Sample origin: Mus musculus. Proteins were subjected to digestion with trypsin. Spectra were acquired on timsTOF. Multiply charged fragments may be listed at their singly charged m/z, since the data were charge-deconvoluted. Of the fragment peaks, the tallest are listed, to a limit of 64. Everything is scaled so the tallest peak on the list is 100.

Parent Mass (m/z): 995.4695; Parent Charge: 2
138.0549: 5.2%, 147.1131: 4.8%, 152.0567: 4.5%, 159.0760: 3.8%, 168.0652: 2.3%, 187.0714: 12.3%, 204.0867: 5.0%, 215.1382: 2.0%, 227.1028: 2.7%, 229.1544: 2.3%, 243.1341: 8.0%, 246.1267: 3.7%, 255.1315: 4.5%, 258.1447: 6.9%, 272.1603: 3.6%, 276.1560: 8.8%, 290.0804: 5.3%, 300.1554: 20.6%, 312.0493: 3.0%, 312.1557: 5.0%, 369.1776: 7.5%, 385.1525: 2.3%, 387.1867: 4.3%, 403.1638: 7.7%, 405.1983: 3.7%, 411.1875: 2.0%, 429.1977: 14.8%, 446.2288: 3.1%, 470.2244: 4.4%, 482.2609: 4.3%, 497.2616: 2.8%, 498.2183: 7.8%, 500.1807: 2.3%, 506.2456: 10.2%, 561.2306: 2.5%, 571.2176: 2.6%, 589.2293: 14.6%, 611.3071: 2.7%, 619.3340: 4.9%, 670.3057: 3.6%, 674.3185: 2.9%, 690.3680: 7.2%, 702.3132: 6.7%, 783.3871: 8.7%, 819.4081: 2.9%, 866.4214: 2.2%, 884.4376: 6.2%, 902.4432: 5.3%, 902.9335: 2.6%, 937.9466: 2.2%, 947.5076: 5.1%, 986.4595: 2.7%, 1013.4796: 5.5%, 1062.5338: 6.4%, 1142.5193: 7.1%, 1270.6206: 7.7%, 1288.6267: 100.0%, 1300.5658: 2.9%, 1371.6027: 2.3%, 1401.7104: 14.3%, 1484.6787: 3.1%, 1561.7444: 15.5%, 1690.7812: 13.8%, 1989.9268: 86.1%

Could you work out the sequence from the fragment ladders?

Precursor neutral mass is 1988.924 Da (m/z 995.4695, charge state 2+).

Start at 19.018 (water plus a proton) and follow the y series from the C-terminus:
y1 147.1131: +128.0953 = K
y2 276.1560: +129.0429 = E
y3 405.1983: +129.0423 = E
y4 506.2456: +101.0473 = T
y5 619.3340: +113.0884 = L/I
y6 690.3680: +71.0340 = A
y7 819.4081: +129.0401 = E
y8 947.5076: +128.0995 = K
y9 1062.5338: +115.0262 = D
y11 1288.6267: +226.0929 = a gap, perhaps E + P
y12 1401.7104: +113.0837 = L/I
y13 1561.7444: +160.0340 = C(+57.02)
y14 1690.7812: +129.0368 = E
Last y ion to whole peptide (MH+): 299.15 = a gap, perhaps L/I + W

Take a proton (1.007) as the start and read the b series from the N-terminus:
b? 187.0714: +186.0641 = a gap, perhaps W, or A + D, or E + G
b? 300.1554: +113.0840 = L/I
b? 429.1977: +129.0423 = E
b? 589.2293: +160.0316 = C(+57.02)
b? 702.3132: +113.0839 = L/I
b? 1300.5658: +598.2526 = an unresolved gap
b? 1371.6027: +71.0369 = A
b? 1484.6787: +113.0760 = L/I

From these steps alone: (186.0641 Da)LEC[+57.0215]L(226.0929 Da)DKEALTEEK. Any L could be I.

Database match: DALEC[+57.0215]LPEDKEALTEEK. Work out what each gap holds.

- DA: calculated 186.064, observed 186.0641
- PE: calculated 226.095, observed 226.0929
Whole peptide: calculated 1988.925 Da, measured 1988.924.

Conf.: 99%
Ion assignments:
mz,ion
147.1131,y1
159.0760,a2
187.0714,b2
215.1382,LT internal
227.1028,PE internal
243.1341,LE internal
258.1447,y2-H2O
272.1603,a3
276.1560,y2
290.0804,EC[+57.0215] internal
300.1554,b3
385.1525,LEC[+57.0215]-H2O internal
387.1867,y3-H2O
403.1638,LEC[+57.0215] internal
405.1983,y3
411.1875,b4-H2O
429.1977,b4
470.2244,PEDK internal
506.2456,y4
561.2306,a5
571.2176,b5-H2O
589.2293,b5
619.3340,y5
670.3057,PEDKEA internal
674.3185,a6
690.3680,y6
702.3132,b6
819.4081,y7
902.4432,y15(2+)
937.9466,y16(2+)
947.5076,y8
986.4595,prec-H2O(2+)
1062.5338,y9
1270.6206,y11-H2O
1288.6267,y11
1300.5658,b11
1371.6027,b12
1401.7104,y12
1484.6787,b13
1561.7444,y13
1690.7812,y14
1989.9268,prec